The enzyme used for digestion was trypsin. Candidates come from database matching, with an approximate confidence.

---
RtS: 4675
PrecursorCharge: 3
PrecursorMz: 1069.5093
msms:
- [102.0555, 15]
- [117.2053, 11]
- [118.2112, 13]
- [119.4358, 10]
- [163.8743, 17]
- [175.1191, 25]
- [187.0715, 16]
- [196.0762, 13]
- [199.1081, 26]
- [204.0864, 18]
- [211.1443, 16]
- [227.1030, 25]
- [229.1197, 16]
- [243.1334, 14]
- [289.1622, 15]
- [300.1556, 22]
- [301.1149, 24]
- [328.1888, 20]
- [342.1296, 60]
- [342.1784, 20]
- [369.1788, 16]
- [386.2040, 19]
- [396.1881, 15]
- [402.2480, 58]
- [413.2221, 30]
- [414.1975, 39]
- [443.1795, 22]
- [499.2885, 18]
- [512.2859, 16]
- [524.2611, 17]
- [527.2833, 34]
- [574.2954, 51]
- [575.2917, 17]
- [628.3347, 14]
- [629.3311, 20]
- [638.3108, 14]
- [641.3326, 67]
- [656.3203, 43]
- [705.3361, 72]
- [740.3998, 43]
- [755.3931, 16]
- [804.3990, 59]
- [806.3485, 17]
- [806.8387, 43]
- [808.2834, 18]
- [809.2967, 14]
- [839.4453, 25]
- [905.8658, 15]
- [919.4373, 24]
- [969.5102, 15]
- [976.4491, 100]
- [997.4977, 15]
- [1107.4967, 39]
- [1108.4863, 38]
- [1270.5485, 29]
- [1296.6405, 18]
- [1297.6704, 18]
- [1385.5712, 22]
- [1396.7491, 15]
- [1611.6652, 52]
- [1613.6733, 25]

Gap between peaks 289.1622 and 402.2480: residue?
Observed difference: 113.0858. Matching residue: leucine or isoleucine (L/I). Residue mass: 113.0841.

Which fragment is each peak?
175.1191,y1 +R
289.1622,y2 +N
402.2480,y3 +L
574.2954,y5 +GD
705.3361,y6 +M
804.3990,y7 +V
919.4373,y8 +D
976.4491,y9 +G
1107.4967,y10 +M
1270.5485,y11 +Y
1385.5712,y12 +D
1611.6652,y14 +PE
806.3485,y14++
301.1149,b4
414.1975,b5 +L
527.2833,b6 +L
656.3203,b7 +E
997.4977,b10 +PIM
1296.6405,b13 +AVE
396.1881,b5-H2O
638.3108,b7-H2O
386.2040,a5
499.2885,a6
628.3347,a7
969.5102,a10
187.0715,int(GE)
199.1081,int(TP)
211.1443,int(PI)
227.1030,int(EP)
229.1197,int(VE)
243.1334,int(EL)
300.1556,int(GEL)
328.1888,int(VEV)
342.1296,int(PED)
413.2221,int(PIMA)
443.1795,int(TPED)
641.3326,int(PIMAVE)
102.0555,Imm-E

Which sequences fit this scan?
GGGELLEPIMAVEVVTPEDYMGDVMGDLNR [very strong, 99%]

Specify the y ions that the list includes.
y1, y2, y3, y5, y6, y7, y8, y9, y10, y11, y12 and y14.

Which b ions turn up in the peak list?
b4, b5, b6, b7, b10 and b13.